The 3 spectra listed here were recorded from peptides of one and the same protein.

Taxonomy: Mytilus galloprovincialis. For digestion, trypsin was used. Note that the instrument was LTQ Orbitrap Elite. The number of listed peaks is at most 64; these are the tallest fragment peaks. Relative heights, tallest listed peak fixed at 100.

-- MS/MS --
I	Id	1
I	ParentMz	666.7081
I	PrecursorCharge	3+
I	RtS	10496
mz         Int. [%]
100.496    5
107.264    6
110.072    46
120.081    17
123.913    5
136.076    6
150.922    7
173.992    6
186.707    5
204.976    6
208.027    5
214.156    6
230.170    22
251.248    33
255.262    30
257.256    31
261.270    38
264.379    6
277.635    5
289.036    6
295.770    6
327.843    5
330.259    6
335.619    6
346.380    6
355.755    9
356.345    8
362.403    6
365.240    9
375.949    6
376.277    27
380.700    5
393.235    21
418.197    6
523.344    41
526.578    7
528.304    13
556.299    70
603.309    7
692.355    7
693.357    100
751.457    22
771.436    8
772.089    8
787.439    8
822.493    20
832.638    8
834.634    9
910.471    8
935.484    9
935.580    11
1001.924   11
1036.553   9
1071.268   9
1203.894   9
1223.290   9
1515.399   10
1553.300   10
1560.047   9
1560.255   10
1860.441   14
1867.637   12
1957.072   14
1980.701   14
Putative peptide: (tmt)-YYHIEQLADIFK(tmt) (0.99)
Annotation:
  110.072 immonium H
  120.081 immonium F
  136.076 immonium Y
  230.170 tag ion
  365.240 a1
  376.277 y1
  393.235 b1
  523.344 y2
  528.304 a2
  556.299 b2
  693.357 b3
  751.457 y4
  822.493 y5
  935.484 b5
  935.580 y6

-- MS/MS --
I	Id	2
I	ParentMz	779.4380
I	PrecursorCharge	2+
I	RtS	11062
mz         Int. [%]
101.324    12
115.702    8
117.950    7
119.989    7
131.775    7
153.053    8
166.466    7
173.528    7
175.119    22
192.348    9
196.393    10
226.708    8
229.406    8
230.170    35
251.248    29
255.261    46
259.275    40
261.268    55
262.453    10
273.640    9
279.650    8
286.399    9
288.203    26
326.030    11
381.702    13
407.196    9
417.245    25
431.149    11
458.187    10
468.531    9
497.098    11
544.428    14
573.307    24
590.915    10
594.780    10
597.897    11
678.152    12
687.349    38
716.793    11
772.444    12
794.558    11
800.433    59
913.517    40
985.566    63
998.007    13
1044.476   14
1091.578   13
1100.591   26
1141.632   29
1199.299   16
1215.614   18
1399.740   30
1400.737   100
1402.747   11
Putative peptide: (tmt)-LDDNILLDELR (0.99)
Annotation:
  175.119 y1
  230.170 tag ion
  288.203 y2
  417.245 y3
  458.187 int. DDNI
  573.307 b3
  687.349 b4
  772.444 a5
  800.433 b5
  913.517 b6
  985.566 y8
  1100.591 y9
  1141.632 b8
  1215.614 y10

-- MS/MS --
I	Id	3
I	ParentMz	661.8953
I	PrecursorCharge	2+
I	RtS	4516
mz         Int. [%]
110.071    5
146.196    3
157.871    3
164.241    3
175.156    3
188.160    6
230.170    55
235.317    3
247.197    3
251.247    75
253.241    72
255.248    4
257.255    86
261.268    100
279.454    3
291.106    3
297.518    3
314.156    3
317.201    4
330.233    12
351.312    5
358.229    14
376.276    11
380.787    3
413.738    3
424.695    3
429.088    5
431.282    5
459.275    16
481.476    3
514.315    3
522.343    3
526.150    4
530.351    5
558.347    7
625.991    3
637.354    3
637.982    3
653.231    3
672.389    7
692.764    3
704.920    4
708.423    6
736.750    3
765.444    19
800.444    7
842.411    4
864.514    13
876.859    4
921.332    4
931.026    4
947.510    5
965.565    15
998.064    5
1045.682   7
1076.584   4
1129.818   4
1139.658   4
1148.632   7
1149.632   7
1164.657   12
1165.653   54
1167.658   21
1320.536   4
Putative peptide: (tmt)-QTVGGQFK(tmt) (0.99)
Annotation:
  230.170 tag ion
  330.233 a1
  358.229 b1
  376.276 y1
  431.282 a2
  459.275 b2
  530.351 a3
  558.347 b3
  672.389 b5
  708.423 y4
  765.444 y5
  800.444 b6
  864.514 y6
  947.510 b7
  965.565 y7

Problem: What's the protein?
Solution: Uncharacterized protein (MGAL_10B086313, A0A8B6H7L9).

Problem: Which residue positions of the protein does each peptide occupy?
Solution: LDDNILLDELR (18-28), QTVGGQFK (572-579), YYHIEQLADIFK (688-699).

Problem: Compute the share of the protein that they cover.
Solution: Residue count: 31 covered of 1097 total (3%).